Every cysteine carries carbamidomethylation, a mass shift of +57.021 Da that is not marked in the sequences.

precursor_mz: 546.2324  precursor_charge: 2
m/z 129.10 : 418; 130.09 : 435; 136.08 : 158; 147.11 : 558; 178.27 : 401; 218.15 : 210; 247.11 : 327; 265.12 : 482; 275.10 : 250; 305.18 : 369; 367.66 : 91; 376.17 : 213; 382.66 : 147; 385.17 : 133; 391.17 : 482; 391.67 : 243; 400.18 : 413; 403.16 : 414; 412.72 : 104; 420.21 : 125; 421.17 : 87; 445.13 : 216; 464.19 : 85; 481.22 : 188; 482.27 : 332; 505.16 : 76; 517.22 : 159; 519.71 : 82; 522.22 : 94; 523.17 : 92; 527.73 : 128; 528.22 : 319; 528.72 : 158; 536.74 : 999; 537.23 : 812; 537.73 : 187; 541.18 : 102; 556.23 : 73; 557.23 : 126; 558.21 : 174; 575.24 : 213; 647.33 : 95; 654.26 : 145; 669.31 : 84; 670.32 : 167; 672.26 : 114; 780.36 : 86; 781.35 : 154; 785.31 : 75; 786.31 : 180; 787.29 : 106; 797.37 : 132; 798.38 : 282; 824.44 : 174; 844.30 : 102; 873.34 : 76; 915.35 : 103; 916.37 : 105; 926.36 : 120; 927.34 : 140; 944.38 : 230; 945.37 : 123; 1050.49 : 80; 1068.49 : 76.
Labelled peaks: 147.11 is y1 +K; 305.18 is y3 +GT; 420.21 is y4 +D; 558.21 is b4; 672.26 is b5 +N; 787.29 is b6 +D; 844.30 is b7 +G; 945.37 is b8 +T; 129.10 is y1-H2O; 130.09 is y1-NH3; 517.22 is y5-NH3; 927.34 is b8-H2O; 537.23 is parent-H2O++; 537.73 is parent-NH3++
Call: M[Oxidation]CIHNDGTK - 65% or M[Oxidation]CHINDGTK - 30%
The peaks leave doubt about the order of one residue pair.

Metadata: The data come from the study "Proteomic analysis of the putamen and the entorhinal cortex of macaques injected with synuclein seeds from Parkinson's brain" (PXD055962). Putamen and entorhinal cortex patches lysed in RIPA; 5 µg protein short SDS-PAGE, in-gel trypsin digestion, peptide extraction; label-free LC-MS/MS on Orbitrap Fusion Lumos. Sample conditions: organism: Papio (baboon). enzyme=trypsin. Instrument: Orbitrap Fusion Lumos, HCD.